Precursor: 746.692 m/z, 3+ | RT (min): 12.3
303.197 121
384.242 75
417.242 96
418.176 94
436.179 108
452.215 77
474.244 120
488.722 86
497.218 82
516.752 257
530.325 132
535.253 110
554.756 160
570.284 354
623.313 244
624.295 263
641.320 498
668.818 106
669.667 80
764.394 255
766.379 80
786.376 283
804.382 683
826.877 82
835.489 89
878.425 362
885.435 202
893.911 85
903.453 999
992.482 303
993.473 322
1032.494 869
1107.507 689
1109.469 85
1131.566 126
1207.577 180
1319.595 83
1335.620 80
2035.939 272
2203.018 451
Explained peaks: 303.197: y3, 417.242: y4, 530.325: y5, 570.284: b6, 623.313: b7-H2O, 624.295: b7-NH3, 641.320: b7, 764.394: y7, 786.376: b8-H2O, 804.382: b8, 878.425: y8, 885.435: b9-H2O, 903.453: b9, 992.482: y9, 1032.494: b10, 1107.507: y10, 1131.566: b11, 1335.620: y12, 2035.939: y19-NH3
Best hit: QGPTSVAYVEVN[Deamidated]NNSM[Oxidation]LNVGK
Probability: 90%
Alternative assignments: QGPTSVAYVEVNN[Deamidated]NSM[Oxidation]LNVGK - 5%
The fragments leave the site open.
Molecular formula: C94H152N26O35S
Explained intensity: 71%
Neutral mass: 2237.054 Da
Order not shown by the fragments: Q1-V6, S15-M16, V19-K21

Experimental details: Enzyme: trypsin. Acquisition details: instrument timsTOF Pro, fragmentation CID.